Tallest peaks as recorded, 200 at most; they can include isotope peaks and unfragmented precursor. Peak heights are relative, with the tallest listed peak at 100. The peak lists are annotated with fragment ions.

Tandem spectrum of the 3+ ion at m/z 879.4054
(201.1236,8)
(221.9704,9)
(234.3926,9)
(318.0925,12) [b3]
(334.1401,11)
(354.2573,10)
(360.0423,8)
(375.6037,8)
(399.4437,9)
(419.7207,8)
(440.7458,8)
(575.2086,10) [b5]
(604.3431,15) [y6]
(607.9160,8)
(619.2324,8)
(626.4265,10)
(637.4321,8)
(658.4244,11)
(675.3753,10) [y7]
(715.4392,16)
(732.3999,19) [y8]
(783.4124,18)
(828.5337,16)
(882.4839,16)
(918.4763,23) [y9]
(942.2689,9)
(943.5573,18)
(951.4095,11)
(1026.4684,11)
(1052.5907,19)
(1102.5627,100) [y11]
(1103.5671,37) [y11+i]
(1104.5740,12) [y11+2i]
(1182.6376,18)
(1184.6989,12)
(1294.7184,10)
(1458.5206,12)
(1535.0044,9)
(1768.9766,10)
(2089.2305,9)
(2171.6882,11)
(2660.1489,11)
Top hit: SDDWAPDFGPAEFVPSWGATVTGAR, 90%
Modifications: none
Backbone bonds with an ion: 7 of 24
Taxon: Sparus aurata
Precursor neutral mass: 2635.194 Da

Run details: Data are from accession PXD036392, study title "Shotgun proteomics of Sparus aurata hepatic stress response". The sample material stems from Sparus aurata. Conditions of this sample: material: liver; trial: net handling; time: 45 days. Cleavage enzyme: trypsin. Data were collected on Q Exactive.